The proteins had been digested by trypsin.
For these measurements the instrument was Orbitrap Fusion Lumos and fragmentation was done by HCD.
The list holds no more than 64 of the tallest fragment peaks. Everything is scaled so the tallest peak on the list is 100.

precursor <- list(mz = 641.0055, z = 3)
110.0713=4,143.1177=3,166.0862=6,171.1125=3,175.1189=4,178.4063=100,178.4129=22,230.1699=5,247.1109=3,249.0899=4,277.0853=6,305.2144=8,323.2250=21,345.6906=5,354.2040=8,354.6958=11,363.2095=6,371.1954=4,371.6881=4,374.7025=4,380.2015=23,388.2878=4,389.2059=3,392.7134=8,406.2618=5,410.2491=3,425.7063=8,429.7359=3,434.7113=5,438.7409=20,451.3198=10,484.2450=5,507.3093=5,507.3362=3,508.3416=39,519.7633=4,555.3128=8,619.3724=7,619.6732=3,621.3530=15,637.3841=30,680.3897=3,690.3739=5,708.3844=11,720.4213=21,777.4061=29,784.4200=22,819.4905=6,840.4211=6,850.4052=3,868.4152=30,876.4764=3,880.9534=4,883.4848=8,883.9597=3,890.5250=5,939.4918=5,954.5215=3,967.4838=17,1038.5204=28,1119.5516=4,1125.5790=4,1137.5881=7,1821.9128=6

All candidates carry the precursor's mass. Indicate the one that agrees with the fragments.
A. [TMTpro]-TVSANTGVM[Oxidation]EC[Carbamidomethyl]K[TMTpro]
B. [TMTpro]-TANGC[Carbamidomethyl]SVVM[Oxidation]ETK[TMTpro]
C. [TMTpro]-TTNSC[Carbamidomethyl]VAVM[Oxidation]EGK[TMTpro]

Best fit: C
Totals of matched b and y ions: 2 for A, 2 for B and 15 for C.

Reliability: near certain, 99%
Ions assigned:
508.3416 → y2
868.4152 → b5
637.3841 → y3
1038.5204 → b7
784.4200 → y4
720.4213 → y4-CH4SO
967.4838 → b6
621.3530 → b3
708.3844 → b4
451.3198 → y1
392.7134 → y4^2
883.4848 → y5
305.2144 → cleaved tag
619.3724 → y3-H2O
1137.5881 → b8
819.4905 → y5-CH4SO
840.4211 → a5
507.3093 → b2
939.4918 → a6
890.5250 → y6-CH4SO
690.3739 → b4-H2O
406.2618 → b1
954.5215 → y6
680.3897 → a4
850.4052 → b5-H2O
619.6732 → parent-CH4SO^3